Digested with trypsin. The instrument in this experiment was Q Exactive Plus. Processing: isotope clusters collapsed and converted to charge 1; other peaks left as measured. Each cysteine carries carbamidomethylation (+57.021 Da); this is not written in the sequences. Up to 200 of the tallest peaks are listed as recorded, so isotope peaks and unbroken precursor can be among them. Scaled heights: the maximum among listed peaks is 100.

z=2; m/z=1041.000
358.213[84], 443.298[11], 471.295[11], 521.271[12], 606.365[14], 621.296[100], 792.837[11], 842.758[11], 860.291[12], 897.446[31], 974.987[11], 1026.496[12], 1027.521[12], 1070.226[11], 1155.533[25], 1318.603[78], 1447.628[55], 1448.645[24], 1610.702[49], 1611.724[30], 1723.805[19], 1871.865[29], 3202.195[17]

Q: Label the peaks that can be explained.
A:
- 621.296: y5
- 897.446: y7
- 1026.496: y8
- 1155.533: y9
- 1318.603: y10
- 1447.628: y11
- 1610.702: y12
- 1723.805: y13
- 358.213: b3
- 471.295: b4
- 443.298: a4

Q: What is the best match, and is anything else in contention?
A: PIFLYEYEEYLPGEYR
How sure: near certain, 99%

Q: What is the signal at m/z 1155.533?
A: mz=1155.533; ion=y9; description=the last 9 residues (EEYLPGEYR), charge 1+

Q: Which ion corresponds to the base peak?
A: What appears at m/z 621.296 is y5, namely the last 5 residues (PGEYR), charge 1+.

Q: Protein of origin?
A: YaiO beta-barrel domain-containing protein (Fjoh_3923, A5FCY8), residues 376 to 391.

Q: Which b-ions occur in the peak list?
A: b3 and b4.